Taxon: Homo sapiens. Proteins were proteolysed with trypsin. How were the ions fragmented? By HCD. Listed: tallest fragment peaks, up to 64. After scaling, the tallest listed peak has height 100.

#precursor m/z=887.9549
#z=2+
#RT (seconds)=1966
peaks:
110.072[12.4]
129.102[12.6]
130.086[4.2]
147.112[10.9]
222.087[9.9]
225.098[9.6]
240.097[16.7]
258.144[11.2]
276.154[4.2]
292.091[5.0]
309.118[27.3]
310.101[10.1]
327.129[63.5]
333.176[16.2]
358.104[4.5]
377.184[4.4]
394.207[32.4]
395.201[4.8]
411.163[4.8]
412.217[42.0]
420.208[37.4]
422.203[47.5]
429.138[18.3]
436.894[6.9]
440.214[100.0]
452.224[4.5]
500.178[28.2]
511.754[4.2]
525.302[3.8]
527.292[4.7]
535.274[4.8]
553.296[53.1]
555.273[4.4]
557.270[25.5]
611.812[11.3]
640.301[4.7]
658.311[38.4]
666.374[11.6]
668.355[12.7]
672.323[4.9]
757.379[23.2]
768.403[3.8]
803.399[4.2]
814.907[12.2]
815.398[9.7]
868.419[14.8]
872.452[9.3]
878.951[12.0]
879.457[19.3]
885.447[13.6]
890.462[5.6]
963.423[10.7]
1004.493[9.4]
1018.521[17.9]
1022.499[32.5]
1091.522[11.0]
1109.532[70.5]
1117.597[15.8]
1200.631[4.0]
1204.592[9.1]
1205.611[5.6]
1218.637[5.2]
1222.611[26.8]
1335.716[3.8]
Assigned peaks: {"147.112": "y1+ +K", "276.154": "y2+ +E", "333.176": "y3+ +G", "420.208": "y4+ +S", "557.270": "y5+ +H", "658.311": "y6+ +T", "757.379": "y7+ +V", "885.447": "y8+ +Q", "1022.499": "y9+ +H", "511.754": "y9++", "1109.532": "y10+ +S", "555.273": "y10++", "1222.611": "y11+ +L", "611.812": "y11++", "1335.716": "y12+ +L", "668.355": "y12++", "768.403": "y14++ +SL", "240.097": "b2+ +(-17.03)-QQ", "327.129": "b3+ +S", "440.214": "b4+ +L", "553.296": "b5+ +L", "666.374": "b6+ +L", "890.462": "b8+ +SH", "1018.521": "b9+ +Q", "1117.597": "b10+ +V", "1218.637": "b11+ +T", "814.907": "b15++", "129.102": "y1-H2O+", "130.086": "y1-NH3+", "258.144": "y2-H2O+", "640.301": "y6-H2O+", "868.419": "y8-NH3+", "1004.493": "y9-H2O+", "1091.522": "y10-H2O+", "1204.592": "y11-H2O+", "222.087": "b2-H2O+", "309.118": "b3-H2O+", "310.101": "b3-NH3+", "422.203": "b4-H2O+", "872.452": "b8-H2O+", "1200.631": "b11-H2O+", "412.217": "a4+", "525.302": "a5+", "878.951": "precursor-H2O++", "879.457": "precursor-NH3++", "225.098": "int SH", "411.163": "int HSGE", "452.224": "int SHQV", "110.072": "immonium H"}
Top hit: (-17.03)-QQSLLLSHQVTHSGEK (near certain)
Error: -3.2 ppm
Explained intensity: 86%
Bond coverage: 14 of 15
Protein match: Zinc finger protein 169 (ZNF169, Q14929)
Location: 385-400
Order not fixed by the main ion series: Q1-Q2